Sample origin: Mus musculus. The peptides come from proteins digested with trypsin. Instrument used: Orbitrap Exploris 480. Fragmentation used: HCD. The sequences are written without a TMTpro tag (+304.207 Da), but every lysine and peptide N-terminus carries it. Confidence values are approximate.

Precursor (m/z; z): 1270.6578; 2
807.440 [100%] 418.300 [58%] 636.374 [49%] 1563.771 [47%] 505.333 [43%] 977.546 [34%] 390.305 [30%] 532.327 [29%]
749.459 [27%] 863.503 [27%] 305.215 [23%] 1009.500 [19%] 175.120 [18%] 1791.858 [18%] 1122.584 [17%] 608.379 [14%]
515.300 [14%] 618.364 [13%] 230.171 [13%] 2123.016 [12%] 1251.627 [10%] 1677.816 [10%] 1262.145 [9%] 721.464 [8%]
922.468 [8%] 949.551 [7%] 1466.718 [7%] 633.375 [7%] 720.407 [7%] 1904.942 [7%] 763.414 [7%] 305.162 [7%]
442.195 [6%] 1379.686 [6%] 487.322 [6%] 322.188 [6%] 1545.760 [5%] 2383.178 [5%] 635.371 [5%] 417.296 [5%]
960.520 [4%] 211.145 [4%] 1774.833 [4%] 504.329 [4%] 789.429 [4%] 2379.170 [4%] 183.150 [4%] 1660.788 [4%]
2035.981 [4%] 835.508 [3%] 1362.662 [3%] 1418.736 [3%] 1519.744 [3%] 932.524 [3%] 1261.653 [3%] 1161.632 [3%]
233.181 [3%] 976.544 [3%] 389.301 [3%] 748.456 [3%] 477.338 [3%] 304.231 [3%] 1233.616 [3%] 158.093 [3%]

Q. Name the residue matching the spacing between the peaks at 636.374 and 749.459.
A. Here the gap is 113.085, a match for leucine or isoleucine (L/I) with its residue mass of 113.084.

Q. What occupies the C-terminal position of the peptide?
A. Arginine, symbol R.

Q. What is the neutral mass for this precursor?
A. Neutral mass = 2 × (m/z − 1.00728) = 2539.301 Da.

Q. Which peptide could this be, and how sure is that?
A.
- ISMINNPSQEISDSSTPIFR (99%)

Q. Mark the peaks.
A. 807.44 [y7] | 418.30 [b1] | 636.37 [b3] | 1563.77 [y14] | 505.33 [b2] | 977.55 [b6] | 390.31 [a1] | 532.33 [y4] | 749.46 [b4] | 863.50 [b5] | 305.22 [tag ion] | 1009.50 [y9] | 175.12 [y1] | 1791.86 [y16] | 1122.58 [y10] | 608.38 [a3] | 515.30 [y4-NH3] | 618.36 [b3-H2O] | 2123.02 [y19] | 1251.63 [y11] | 1677.82 [y15] | 1262.15 [precursor-NH3 2+] | 721.46 [a4] | 922.47 [y8] | 949.55 [a6] | 1466.72 [y13] | 633.38 [y5] | 720.41 [y6] | 1904.94 [y17] | 305.16 [y2-NH3] | 442.20 [internal PSQE] | 1379.69 [y12] | 487.32 [b2-H2O] | 322.19 [y2] | 1545.76 [y14-H2O] | 960.52 [b6-NH3] | 211.15 [internal PI] | 1774.83 [y16-NH3] | 789.43 [y7-H2O] | 183.15 [internal PI-CO] | 1660.79 [y15-NH3] | 2035.98 [y18] | 835.51 [a5] | 1362.66 [y12-NH3] | 1418.74 [b10] | 1261.65 [precursor-H2O 2+] | 1161.63 [b8] | 477.34 [a2] | 1233.62 [y11-H2O] | 158.09 [y1-NH3]

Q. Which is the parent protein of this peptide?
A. UDP-glucose:glycoprotein glucosyltransferase 1 (Uggt1, Q6P5E4), residues 793 to 812.

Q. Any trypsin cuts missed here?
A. No.

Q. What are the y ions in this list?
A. y1, y2, y4, y5, y6, y7, y8, y9, y10, y11, y12, y13, y14, y15, y16, y17, y18 and y19.